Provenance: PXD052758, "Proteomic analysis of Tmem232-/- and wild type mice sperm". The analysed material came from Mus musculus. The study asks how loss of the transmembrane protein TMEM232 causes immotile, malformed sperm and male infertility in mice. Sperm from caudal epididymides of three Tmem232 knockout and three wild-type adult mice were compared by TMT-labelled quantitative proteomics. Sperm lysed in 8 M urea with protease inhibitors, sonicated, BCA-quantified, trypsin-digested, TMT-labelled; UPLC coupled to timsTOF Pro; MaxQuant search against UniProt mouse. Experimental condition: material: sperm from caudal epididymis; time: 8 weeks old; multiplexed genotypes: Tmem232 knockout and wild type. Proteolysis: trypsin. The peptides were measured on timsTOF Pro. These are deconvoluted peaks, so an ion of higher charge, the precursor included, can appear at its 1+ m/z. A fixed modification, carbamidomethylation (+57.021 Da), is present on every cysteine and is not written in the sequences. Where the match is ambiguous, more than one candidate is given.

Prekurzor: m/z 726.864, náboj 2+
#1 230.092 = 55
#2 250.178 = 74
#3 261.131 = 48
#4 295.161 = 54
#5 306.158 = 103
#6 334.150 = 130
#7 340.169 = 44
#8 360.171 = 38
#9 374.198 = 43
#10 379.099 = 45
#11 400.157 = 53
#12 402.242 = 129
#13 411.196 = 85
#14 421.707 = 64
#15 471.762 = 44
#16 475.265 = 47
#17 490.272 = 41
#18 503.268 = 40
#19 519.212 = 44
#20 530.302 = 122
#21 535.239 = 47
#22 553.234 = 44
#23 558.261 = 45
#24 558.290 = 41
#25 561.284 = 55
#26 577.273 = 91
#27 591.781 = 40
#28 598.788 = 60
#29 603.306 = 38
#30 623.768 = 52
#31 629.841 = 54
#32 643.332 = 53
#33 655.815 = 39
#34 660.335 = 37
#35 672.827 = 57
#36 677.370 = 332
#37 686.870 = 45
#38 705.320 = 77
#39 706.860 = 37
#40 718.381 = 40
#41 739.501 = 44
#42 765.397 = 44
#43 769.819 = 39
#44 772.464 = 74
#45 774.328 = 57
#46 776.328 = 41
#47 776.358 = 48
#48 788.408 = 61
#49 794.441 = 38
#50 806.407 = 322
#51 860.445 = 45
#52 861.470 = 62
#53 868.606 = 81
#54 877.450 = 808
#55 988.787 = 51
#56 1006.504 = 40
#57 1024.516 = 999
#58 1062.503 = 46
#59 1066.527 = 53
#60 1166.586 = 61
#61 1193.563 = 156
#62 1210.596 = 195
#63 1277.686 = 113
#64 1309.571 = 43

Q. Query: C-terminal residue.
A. It is arginine (R).

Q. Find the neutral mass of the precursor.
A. 1451.713 Da, calculated as (m/z − 1.00728) × 2.

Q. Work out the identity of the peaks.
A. y8 (1024.516), y7 (877.450), y5 (677.370), y6 (806.407), y9 (1210.596), y9-NH3 (1193.563), y3 (402.242), y4 (530.302), b3-H2O (411.196), y6-H2O (788.408), b6 (776.358), y8-H2O (1006.504)

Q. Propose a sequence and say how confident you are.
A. {"ELWFAEFQNLR": "firm, 99%"}

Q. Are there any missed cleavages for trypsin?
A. Count: 0.